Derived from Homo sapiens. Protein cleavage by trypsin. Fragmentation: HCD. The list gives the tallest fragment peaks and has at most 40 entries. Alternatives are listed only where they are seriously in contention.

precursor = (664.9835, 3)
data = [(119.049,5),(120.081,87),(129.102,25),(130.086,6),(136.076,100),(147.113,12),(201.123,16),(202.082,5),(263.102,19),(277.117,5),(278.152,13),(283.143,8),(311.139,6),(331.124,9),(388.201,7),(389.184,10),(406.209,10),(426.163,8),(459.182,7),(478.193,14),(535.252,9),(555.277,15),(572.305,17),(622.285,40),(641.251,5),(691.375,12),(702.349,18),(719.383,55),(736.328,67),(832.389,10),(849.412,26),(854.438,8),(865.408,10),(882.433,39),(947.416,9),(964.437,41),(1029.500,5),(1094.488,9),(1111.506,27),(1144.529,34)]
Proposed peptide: KISENFYFDLNSEQMK, almost certain
Modifications: none | Error: -0.6 ppm | Share of listed intensity explained: 90% | Protein: Dedicator of cytokinesis protein 7 (DOCK7, Q96N67) | Location: 295-310
Peaks accounted for:
120.081: imm F
129.102: y1-H2O
130.086: y1-NH3
136.076: imm Y
147.113: y1
201.123: int IS
202.082: int NS
263.102: int FD
278.152: y2
283.143: int FY-CO
311.139: int FY
331.124: int SEN
388.201: y3-H2O
389.184: y3-NH3
406.209: y3
426.163: int YFD
459.182: int NSEQ
478.193: int SENF
535.252: y4
555.277: b5-NH3
572.305: b5
622.285: y5
702.349: b6-NH3
736.328: y6
832.389: y7-NH3
849.412: y7
854.438: a7
865.408: b7-NH3
882.433: b7
947.416: y8-NH3
964.437: y8
1029.500: b8
1094.488: y9-NH3
1111.506: y9
1144.529: b9